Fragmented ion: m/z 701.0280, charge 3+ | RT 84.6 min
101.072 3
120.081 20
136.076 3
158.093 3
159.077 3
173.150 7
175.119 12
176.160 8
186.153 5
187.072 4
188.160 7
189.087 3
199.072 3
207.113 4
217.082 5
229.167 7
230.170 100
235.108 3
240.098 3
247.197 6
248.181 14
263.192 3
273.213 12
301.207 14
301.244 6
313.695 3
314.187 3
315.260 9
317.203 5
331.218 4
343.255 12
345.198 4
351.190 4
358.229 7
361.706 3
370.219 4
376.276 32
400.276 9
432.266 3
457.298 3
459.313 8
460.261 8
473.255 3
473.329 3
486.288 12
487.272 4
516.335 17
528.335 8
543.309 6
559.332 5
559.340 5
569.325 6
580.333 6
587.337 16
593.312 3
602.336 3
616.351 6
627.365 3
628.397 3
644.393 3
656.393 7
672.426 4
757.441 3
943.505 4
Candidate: [TMT6plex]-LGQQTGESFSEQGM[Oxidation]K[TMT6plex]
Est. probability: 99%
Modified residues: a TMT 6/10/11-plex tag on the N-terminus, oxidation on M14 and a TMT 6/10/11-plex tag on K15 | Molecular formula: C83[13C]8H147N21[15N]2O31S | Calculated mass: 2100.0563 Da | Explained intensity: 48% | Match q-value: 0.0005 | Measured neutral mass: 2100.062 Da | Stretches of unproven order: G6-E7, S8-Q12, G13-M14
Explained peaks:
imm(Q): 101.072
imm(F): 120.081
cleaved tag: 230.170
a1: 315.260
b1: 343.255
y1: 376.276
b2: 400.276
y2-CH4SO: 459.313
y3-CH4SO: 516.335
b3: 528.335
y3: 580.333
a4: 628.397
y4-CH4SO: 644.393
b4: 656.393
b5: 757.441
b7: 943.505

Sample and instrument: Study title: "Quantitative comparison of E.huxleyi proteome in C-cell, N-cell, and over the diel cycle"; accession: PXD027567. Sample from Emiliania huxleyi. Enzyme: trypsin. The mass spectrometer used was Q Exactive HF, with HCD as the fragmentation method.